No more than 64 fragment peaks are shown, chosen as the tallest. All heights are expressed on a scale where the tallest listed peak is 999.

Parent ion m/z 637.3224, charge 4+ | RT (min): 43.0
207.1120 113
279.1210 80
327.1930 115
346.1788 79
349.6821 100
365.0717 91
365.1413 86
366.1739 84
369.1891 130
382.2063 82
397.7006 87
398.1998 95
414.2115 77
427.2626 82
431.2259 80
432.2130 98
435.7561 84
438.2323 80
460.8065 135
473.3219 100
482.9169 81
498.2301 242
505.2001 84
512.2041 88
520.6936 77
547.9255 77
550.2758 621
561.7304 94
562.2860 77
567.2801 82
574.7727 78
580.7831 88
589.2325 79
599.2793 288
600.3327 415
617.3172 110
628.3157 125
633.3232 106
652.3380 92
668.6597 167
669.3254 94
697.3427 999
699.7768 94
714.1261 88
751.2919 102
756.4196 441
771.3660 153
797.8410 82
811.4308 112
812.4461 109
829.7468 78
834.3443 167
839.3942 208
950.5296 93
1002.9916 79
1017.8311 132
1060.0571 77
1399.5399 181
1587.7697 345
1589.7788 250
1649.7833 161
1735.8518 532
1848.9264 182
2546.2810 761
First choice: RPDETVIFSGHWDHLGVGLPDAK (90%)
Elemental formula: C115H172N32O34
Interpreted peaks:
| m/z | ion |
|---|---|
| 600.3327 | y6 |
| 756.4196 | y8 |
| 1735.8518 | y16 |
| 1848.9264 | y17 |
| 369.1891 | b3 |
| 498.2301 | b4 |
| 599.2793 | b5 |
| 349.6821 | b6^2 |
| 811.4308 | b7 |
| 839.3942 | b14^2 |
| 668.6597 | b18^3 |
| 397.7006 | b7-NH3^2 |
| 2546.2810 | prec |
| 366.1739 | internal DHL |

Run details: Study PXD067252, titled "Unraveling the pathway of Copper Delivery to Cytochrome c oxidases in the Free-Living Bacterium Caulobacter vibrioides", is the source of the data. Taxon: Caulobacter vibrioides NA1000. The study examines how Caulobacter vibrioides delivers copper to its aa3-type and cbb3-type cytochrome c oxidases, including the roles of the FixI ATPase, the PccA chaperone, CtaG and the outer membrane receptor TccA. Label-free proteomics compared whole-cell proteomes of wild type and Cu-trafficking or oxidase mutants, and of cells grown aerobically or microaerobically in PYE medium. Recorded for this sample: strain: NA1000; material: whole cells. The peptides result from digestion with trypsin. The mass spectrometer was timsTOF Pro.